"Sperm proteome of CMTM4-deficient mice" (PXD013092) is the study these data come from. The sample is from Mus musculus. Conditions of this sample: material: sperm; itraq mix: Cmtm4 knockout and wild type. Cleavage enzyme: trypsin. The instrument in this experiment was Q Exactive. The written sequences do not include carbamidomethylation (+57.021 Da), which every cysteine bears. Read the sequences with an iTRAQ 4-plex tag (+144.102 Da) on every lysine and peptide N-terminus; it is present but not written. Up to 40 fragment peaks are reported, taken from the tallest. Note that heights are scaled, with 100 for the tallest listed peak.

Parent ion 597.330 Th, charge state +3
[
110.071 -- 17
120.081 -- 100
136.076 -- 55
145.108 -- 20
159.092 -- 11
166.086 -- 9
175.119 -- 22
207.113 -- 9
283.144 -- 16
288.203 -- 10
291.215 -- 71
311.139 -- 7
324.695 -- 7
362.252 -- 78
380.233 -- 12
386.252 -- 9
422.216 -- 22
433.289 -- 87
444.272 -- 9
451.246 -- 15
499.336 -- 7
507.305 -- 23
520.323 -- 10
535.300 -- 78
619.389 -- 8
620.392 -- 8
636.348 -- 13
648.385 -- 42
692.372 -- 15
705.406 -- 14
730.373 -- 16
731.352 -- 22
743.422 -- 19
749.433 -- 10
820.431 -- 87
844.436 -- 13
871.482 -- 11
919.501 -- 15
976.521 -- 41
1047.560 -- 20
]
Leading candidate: YNLIGDVGAFYAAK (99%)
Molecular formula: C79[13C]6H128N18[15N]2O22 | Protein: Leucine-rich repeat-containing protein 34 (Lrrc34, Q9DAM1) | Protein positions: 83-96 | Species: Mus musculus | Measured neutral mass: 1788.968 Da
Peak assignments: immonium F 120.081 | immonium Y 136.076 | whole tag 145.108 | int. FY-28 283.144 | y1 291.215 | int. FY 311.139 | y2 362.252 | b2 422.216 | y3 433.289 | a3 507.305 | b3 535.300 | a4 620.392 | b4 648.385 | b5 705.406 | y5 743.422 | b6 820.431 | y7 871.482 | b7 919.501 | b8 976.521 | b9 1047.560